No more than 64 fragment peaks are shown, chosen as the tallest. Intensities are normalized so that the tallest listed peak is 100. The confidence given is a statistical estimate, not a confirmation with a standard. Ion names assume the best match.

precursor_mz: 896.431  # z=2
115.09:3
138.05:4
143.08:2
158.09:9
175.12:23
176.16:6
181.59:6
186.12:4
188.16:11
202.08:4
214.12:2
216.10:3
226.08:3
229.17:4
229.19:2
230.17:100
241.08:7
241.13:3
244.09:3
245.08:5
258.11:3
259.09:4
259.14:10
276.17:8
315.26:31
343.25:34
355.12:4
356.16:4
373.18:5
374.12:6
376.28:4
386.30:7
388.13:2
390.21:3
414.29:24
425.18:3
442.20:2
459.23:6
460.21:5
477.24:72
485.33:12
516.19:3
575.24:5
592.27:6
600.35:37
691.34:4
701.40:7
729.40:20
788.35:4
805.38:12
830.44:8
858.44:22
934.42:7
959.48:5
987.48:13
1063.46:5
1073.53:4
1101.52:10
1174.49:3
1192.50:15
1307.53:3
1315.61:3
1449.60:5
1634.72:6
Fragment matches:
230.17 cleaved tag
477.24 y4
600.35 b4
343.25 b1
315.26 a1
414.29 b2
175.12 y1
858.44 b6
729.40 b5
1192.50 y10
987.48 b7
485.33 b3
805.38 y7
259.14 y2-NH3
1101.52 b8
158.09 y1-NH3
830.44 a6
276.17 y2
934.42 y8
701.40 a5
241.08 int EE-H2O
386.30 a2
459.23 y4-H2O
374.12 int DEE
592.27 y5
373.18 y3-NH3
1063.46 y9
575.24 y5-NH3
1449.60 y13
245.08 int DE
460.21 y4-NH3
959.48 a7
186.12 int NV-CO
788.35 y7-NH3
202.08 int SN
259.09 int EE
1073.53 a8
691.34 y6
390.21 y3
258.11 int AAD
1174.49 y10-H2O
244.09 int EN
226.08 int EN-H2O
216.10 int NT
1307.53 y11
1315.61 b10
115.09 int AA-CO
388.13 int EEE
214.12 int NV
143.08 int AA
Likeliest peptide: (tmt)-LAADEEENVDSNTR [confident, 99%]
Modifications: a TMT 6/10/11-plex tag on the N-terminus; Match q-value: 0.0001; Observed mass: 1790.847 Da; Order not shown by the fragments: none

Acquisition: Organism of origin: Sus scrofa domesticus. Conditions of this sample: material: lung tissue; tmt mix: control and hydrogen sulfide inhalation lung samples; fraction: fraction 4. For digestion, trypsin was used. Setup: Orbitrap Fusion Lumos, HCD.